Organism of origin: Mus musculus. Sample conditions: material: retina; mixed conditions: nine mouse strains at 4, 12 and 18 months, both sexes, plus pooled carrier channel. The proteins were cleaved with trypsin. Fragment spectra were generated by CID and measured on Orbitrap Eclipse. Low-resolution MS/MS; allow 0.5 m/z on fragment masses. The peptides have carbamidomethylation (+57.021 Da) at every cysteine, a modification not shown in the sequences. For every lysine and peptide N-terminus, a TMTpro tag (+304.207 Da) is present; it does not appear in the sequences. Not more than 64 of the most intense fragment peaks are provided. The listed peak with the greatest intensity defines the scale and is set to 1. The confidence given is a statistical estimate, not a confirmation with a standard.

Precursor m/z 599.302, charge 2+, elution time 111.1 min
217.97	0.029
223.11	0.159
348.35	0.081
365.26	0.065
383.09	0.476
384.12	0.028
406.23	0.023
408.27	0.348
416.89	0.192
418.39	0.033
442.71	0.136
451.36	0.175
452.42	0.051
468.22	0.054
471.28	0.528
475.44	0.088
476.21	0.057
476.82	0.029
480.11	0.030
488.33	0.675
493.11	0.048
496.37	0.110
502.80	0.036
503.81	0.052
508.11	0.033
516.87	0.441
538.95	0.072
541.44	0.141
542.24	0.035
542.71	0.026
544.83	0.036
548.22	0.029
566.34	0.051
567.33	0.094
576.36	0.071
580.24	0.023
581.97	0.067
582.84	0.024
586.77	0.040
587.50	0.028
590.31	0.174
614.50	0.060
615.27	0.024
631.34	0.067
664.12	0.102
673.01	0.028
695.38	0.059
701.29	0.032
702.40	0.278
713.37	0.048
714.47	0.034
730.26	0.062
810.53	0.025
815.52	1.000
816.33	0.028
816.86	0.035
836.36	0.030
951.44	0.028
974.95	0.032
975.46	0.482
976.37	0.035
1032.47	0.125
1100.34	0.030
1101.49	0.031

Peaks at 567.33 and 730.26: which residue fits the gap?
Spacing 162.93 -> tyrosine (Y), residue mass 163.06.

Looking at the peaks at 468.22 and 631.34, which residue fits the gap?
The gap equals 163.12 and corresponds to tyrosine (Y), which has a residue mass of 163.06.

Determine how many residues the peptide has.
Length: 7 residues.

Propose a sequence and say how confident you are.
YYALCGF
Confidence in the match: firm, 99%
Other candidates: nothing close

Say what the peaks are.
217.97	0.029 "unknown"
223.11	0.159 "y2"
348.35	0.081 "unknown"
365.26	0.065 "unknown"
383.09	0.476 "y3"
384.12	0.028 "y3 13C"
406.23	0.023 "unknown"
408.27	0.348 "unknown"
416.89	0.192 "unknown"
418.39	0.033 "unknown"
442.71	0.136 "unknown"
451.36	0.175 "unknown"
452.42	0.051 "unknown"
468.22	0.054 "b1"
471.28	0.528 "unknown"
475.44	0.088 "unknown"
476.21	0.057 "unknown"
476.82	0.029 "unknown"
480.11	0.030 "unknown"
488.33	0.675 "unknown"
493.11	0.048 "unknown"
496.37	0.110 "y4"
502.80	0.036 "unknown"
503.81	0.052 "unknown"
508.11	0.033 "unknown"
516.87	0.441 "unknown"
538.95	0.072 "unknown"
541.44	0.141 "unknown"
542.24	0.035 "unknown"
542.71	0.026 "unknown"
544.83	0.036 "unknown"
548.22	0.029 "unknown"
566.34	0.051 "unknown"
567.33	0.094 "y5"
576.36	0.071 "unknown"
580.24	0.023 "unknown"
581.97	0.067 "unknown"
582.84	0.024 "unknown"
586.77	0.040 "unknown"
587.50	0.028 "unknown"
590.31	0.174 "prec-H2O 2+"
614.50	0.060 "unknown"
615.27	0.024 "unknown"
631.34	0.067 "b2"
664.12	0.102 "unknown"
673.01	0.028 "unknown"
695.38	0.059 "unknown"
701.29	0.032 "unknown"
702.40	0.278 "b3"
713.37	0.048 "unknown"
714.47	0.034 "unknown"
730.26	0.062 "y6"
810.53	0.025 "unknown"
815.52	1.000 "b4"
816.33	0.028 "b4 13C"
816.86	0.035 "unknown"
836.36	0.030 "unknown"
951.44	0.028 "unknown"
974.95	0.032 "unknown"
975.46	0.482 "b5"
976.37	0.035 "b5 13C"
1032.47	0.125 "b6"
1100.34	0.030 "unknown"
1101.49	0.031 "unknown"

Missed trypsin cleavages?
None.

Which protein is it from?
Solute carrier family 25 member 3 (Slc25a3, Q8VEM8), residues 59 to 65.